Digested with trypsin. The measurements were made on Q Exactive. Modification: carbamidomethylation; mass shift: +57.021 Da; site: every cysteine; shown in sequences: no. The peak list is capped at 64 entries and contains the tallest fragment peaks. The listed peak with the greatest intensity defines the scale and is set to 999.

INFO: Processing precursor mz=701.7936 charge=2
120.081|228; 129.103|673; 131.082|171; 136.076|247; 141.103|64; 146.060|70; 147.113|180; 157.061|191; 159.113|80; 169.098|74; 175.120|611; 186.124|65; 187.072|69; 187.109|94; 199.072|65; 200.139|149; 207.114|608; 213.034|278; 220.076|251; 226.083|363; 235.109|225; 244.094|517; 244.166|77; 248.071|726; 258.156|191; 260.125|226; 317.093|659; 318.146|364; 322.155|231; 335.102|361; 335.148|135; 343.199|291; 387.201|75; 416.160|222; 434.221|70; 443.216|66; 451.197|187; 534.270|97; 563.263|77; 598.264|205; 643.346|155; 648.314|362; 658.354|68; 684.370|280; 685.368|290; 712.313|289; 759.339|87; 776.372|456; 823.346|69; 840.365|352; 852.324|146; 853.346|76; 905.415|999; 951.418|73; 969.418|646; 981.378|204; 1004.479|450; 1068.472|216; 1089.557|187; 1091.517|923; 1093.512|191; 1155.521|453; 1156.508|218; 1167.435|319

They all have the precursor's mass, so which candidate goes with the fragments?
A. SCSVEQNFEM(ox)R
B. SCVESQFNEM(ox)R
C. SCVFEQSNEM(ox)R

(A)
Matching the b and y ions to the spectrum gives 11 for A, 7 for B and 5 for C.

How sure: 0.99
Explained peaks: 120.081 immonium F | 175.120 y(1) | 220.076 a(2) | 248.071 b(2) | 258.156 y(2)-CH4SO | 317.093 b(3)-H2O | 322.155 y(2) | 335.102 b(3) | 387.201 y(3)-CH4SO | 416.160 b(4)-H2O | 451.197 y(3) | 534.270 y(4)-CH4SO | 598.264 y(4) | 648.314 y(5)-CH4SO | 712.313 y(5) | 776.372 y(6)-CH4SO | 823.346 y(6)-NH3 | 840.365 y(6) | 905.415 y(7)-CH4SO | 969.418 y(7) | 1004.479 y(8)-CH4SO | 1068.472 y(8) | 1091.517 y(9)-CH4SO | 1155.521 y(9)